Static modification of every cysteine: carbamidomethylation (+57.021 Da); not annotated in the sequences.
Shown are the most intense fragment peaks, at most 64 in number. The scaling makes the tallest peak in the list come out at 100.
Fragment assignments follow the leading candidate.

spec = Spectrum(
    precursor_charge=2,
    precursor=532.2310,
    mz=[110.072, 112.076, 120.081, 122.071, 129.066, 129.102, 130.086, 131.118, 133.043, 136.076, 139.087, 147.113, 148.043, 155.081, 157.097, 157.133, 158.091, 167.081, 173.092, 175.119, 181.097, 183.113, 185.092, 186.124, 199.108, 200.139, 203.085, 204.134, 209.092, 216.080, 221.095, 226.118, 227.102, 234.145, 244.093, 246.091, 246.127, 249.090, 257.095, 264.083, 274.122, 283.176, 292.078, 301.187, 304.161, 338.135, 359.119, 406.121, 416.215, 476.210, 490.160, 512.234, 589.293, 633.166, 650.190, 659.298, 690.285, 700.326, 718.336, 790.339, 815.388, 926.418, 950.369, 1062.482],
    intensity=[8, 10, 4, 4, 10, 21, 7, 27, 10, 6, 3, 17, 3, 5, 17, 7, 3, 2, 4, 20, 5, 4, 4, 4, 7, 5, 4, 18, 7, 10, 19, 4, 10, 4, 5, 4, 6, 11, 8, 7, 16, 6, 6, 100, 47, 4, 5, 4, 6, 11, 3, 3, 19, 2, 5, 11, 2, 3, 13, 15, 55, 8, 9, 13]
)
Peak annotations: 301.19 = y3+ | 129.10 = y1-H2O+ | 204.13 = y2+ | 147.11 = y1+ | 274.12 = b2+ | 790.34 = y7+ | 659.30 = y6+ | 133.04 = imm. C(cam) | 950.37 = y8+ | 130.09 = y1-NH3+ | 246.13 = a2+ | 283.18 = y3-H2O+ | 416.22 = y4+ | 359.12 = internal NED | 186.12 = y2-H2O+ | 406.12 = internal CMN | 490.16 = internal MNED
Candidate: ICMNEDPGK (99%)
PTMs: only the fixed ones | Calculated mass: 1062.4474 Da | Precursor mass error: +0.0 ppm | Matched intensity: 37% | Cleavages seen: 7 of 8 | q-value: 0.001 | Measured neutral mass: 1062.447 Da

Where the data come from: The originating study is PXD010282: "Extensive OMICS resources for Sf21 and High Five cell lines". Organisms in this study: Spodoptera frugiperda and Trichoplusia ni. Conditions of this sample: strain: Sf21; material: cells; extract: tryptic peptides, high pH reversed-phase prefractionated; method: MaxQuant Andromeda peak list, HCD FTMS. Proteins were cut into peptides with trypsin. Peaks come from MaxQuant's processed lists, in which most multiply charged fragments are given as 1+.